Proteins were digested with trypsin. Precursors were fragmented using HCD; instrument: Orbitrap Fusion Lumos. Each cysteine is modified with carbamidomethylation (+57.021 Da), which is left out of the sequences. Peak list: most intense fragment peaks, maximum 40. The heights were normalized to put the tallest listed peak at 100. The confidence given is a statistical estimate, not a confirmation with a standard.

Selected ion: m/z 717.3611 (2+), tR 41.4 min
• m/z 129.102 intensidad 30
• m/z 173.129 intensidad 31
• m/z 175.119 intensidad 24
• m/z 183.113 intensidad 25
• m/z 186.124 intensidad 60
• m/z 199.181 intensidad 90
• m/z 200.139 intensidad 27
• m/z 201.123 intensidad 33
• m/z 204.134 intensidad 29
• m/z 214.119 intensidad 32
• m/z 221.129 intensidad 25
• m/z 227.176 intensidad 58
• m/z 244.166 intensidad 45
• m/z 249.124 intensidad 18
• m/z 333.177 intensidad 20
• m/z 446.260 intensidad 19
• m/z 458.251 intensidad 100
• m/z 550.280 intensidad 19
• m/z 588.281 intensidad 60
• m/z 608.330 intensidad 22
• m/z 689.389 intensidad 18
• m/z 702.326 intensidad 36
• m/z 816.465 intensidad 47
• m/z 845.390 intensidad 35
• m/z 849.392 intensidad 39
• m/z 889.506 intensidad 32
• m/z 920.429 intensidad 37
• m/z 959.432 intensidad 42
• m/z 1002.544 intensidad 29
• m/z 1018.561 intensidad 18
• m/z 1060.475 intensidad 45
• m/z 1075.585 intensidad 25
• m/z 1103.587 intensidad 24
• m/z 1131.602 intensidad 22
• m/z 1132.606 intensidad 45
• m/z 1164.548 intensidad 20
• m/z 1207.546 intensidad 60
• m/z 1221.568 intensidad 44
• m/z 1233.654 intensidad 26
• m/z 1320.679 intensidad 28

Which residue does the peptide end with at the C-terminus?
R, that is, arginine.

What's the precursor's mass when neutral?
From (m/z − 1.00728) × 2 we get 1432.708 Da.

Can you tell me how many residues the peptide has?
Its length is 12 residues.

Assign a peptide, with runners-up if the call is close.
IIFTNGSQDPWR (99%)

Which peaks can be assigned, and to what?
175.12	y1
199.18	a2
227.18	b2
458.25	y3
845.39	y7
959.43	y8
1060.48	y9
1207.55	y10